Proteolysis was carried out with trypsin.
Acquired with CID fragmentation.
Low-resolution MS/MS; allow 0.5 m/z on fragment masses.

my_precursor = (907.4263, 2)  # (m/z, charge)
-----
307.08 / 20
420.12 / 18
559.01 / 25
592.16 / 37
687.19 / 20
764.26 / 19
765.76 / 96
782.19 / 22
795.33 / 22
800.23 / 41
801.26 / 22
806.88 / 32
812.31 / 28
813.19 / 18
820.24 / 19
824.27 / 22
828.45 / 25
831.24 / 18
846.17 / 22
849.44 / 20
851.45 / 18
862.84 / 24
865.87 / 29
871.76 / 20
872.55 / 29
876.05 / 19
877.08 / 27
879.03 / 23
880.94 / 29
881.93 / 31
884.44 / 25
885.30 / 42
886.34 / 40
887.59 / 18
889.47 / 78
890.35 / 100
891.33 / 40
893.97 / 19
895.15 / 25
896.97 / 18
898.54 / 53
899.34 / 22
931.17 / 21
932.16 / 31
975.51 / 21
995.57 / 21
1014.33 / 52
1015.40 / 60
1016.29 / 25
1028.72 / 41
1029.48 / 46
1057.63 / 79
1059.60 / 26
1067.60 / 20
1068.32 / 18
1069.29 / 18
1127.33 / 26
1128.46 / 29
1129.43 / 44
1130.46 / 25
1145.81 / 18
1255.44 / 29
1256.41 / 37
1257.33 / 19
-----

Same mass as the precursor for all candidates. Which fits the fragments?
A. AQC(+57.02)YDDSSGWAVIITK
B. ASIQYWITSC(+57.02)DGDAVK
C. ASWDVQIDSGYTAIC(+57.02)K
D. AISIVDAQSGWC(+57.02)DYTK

C, that is, ASWDVQIDSGYTAIC(+57.02)K.

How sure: 0.99
Explained peaks: 307.08 -> y2 +C(+57.02)K, 420.12 -> y3 +I, 592.16 -> y5 +TA, 812.31 -> y7 +GY, 899.34 -> y8 +S, 1014.33 -> y9 +D, 1127.33 -> y10 +I, 1255.44 -> y11 +Q, 828.45 -> y14++ +WDV, 871.76 -> y15++ +S, 559.01 -> b5, 687.19 -> b6 +Q, 800.23 -> b7 +I, 782.19 -> b7-H2O, 898.54 -> precursor-H2O++, 801.26 -> b7 13C, 813.19 -> y7 13C